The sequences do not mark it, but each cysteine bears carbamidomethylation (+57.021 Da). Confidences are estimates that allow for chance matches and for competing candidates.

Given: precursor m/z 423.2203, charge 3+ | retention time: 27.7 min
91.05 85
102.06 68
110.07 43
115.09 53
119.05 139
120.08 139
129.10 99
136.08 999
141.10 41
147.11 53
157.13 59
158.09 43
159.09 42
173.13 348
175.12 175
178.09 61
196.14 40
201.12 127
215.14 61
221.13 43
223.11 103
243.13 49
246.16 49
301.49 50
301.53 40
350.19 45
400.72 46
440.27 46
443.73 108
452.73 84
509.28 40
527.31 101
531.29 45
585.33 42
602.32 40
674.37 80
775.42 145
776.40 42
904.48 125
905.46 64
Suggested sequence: YSLETFSHRK
Match probability: 50%
Not ruled out: YSIETFSHRK - 50%
These differ only by I and L, which have the same mass.
Peak identities (best match): 102.06: E immonium; 110.07: H immonium; 120.08: F immonium; 129.10: y(1)-H2O; 136.08: Y immonium; 147.11: y(1); 173.13: internal SL-CO; 201.12: internal SL; 215.14: internal LE-CO; 223.11: a(2); 243.13: internal LE; 440.27: y(3); 443.73: y(7)-H2O(2+); 452.73: y(7)(2+); 509.28: y(8)(2+); 527.31: y(4); 674.37: y(5); 775.42: y(6); 904.48: y(7)

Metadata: Organism: Streptomyces peucetius subsp. caesius. Peptides were produced with trypsin as the protease. The mass spectrometer used was Q Exactive HF, with HCD as the fragmentation method.